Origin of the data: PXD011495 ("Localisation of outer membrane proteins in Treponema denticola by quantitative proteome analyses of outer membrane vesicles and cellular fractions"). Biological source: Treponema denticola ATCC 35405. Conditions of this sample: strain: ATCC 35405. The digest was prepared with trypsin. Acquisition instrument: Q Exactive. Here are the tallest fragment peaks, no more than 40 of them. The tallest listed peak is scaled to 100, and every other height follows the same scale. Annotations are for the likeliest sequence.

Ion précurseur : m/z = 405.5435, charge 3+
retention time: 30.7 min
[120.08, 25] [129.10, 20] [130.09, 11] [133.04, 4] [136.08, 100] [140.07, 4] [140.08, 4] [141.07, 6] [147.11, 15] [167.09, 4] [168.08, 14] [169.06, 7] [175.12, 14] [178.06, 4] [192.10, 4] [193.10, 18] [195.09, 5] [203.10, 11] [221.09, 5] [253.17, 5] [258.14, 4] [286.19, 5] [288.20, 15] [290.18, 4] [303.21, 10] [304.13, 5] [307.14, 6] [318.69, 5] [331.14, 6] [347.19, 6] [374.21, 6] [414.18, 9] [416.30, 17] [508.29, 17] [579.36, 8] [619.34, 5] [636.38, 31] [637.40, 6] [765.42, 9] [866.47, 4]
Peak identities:
m/z 147.11: y(1)
m/z 303.21: y(2)
m/z 416.30: y(3)
m/z 579.36: y(4)
m/z 290.18: y(4)²⁺
m/z 636.38: y(5)
m/z 318.69: y(5)²⁺
m/z 765.42: y(6)
m/z 866.47: y(7)
m/z 129.10: y(1)-H2O
m/z 130.09: y(1)-NH3
m/z 286.19: y(2)-NH3
m/z 374.21: y(6)-H2O²⁺
m/z 168.08: b(2)-H2O
m/z 169.06: b(2)-NH3
m/z 331.14: b(3)-H2O
m/z 193.10: int(GY-CO)
m/z 221.09: int(GY)
m/z 136.08: imm Y
Possible sequences:
1) QGYTEGYLRK	0.99
Modified residues: none
Chemical formula: C54H83N15O17
Monoisotopic mass: 1213.6091 Da
Intensity explained: 65%
Cleavages seen: 7 of 9
Source protein: Hydro-lyase, tartrate/fumarate family, alpha subunit (TDE_1520, Q73MI8)
Species: Treponema denticola
Neutral mass: 1213.609 Da